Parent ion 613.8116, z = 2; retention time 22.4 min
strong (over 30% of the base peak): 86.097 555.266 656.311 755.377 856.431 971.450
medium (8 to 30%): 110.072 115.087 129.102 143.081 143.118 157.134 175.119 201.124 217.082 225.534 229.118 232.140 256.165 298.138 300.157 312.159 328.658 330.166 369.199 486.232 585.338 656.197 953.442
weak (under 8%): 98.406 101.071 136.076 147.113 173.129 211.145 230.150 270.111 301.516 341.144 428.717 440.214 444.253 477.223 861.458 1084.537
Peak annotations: 175.12 = y1; 232.14 = y2; 369.20 = y3; 555.27 = y5; 656.31 = y6; 328.66 = y6^2; 755.38 = y7; 856.43 = y8; 428.72 = y8^2; 971.45 = y9; 486.23 = y9^2; 1084.54 = y10; 143.08 = b2; 256.17 = b3; 953.44 = y9-H2O; 477.22 = y9-H2O^2; 115.09 = a2; 173.13 = int TV-CO; 201.12 = int TV; 217.08 = int DT; 229.12 = int ID; 300.16 = int AID; 330.17 = int IDT; 86.10 = immonium L/I; 110.07 = immonium H
Candidate peptides: {"AAIDTVTGEHGR": "99%"}
Theoretical neutral mass: 1225.6051 Da | Precursor mass error: +2.9 ppm | Matched intensity: 79% | Cleavages seen: 9 of 11 | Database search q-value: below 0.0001 | Neutral mass: 1225.609 Da | Residues the ladder does not order: G8-E9

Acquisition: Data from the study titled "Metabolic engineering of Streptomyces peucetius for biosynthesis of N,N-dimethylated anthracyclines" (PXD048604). Organism of origin: Streptomyces peucetius subsp. caesius. The proteins underwent trypsin digestion. The measurements used Q Exactive HF as the mass spectrometer and HCD for fragmentation.